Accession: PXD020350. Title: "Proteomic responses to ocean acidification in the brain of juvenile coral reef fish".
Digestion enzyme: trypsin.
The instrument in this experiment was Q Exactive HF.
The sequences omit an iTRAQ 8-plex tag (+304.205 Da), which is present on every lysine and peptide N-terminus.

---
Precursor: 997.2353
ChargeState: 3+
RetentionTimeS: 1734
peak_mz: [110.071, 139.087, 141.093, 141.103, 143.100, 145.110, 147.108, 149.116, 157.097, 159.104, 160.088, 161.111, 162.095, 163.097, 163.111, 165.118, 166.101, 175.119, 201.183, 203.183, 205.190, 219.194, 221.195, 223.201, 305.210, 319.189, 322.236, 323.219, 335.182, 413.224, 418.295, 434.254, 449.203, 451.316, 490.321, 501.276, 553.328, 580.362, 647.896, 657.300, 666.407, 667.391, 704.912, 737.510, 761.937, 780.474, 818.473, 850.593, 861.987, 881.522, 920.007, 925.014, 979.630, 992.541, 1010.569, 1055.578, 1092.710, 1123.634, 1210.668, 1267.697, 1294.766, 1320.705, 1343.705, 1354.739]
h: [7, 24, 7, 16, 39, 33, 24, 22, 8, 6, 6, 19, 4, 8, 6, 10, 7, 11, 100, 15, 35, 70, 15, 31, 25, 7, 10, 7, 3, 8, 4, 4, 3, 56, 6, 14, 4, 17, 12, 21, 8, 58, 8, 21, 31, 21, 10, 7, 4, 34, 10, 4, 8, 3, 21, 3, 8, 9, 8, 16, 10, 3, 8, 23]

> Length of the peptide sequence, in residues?
Its length is 19 residues.

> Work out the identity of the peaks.
451.316 y1
580.362 y2
667.391 y3
780.474 y4
881.522 y5
1010.569 y6
1123.634 y7
1210.668 y8
1267.697 y9
1354.739 y10
737.510 b1
850.593 b2
979.630 b3
490.321 b3++
1092.710 b4
1294.766 b6
647.896 b6++
704.912 b7++
761.937 b8++
818.473 b9++
861.987 b10++
992.541 y6-H2O
553.328 y7-H2O++
925.014 b12-H2O++
305.210 whole tag

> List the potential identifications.
KLELSDNNLSGSLETLSEK
P(correct): 99%

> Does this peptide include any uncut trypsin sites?
1 missed: after K1.

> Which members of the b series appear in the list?
b1, b2, b3, b4, b6, b7, b8, b9 and b10.

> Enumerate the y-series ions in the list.
y1, y2, y3, y4, y5, y6, y7, y8, y9 and y10.

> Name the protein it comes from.
Acidic leucine-rich nuclear phosphoprotein 32 family member (A0A3Q1FED2), residues 68 to 86.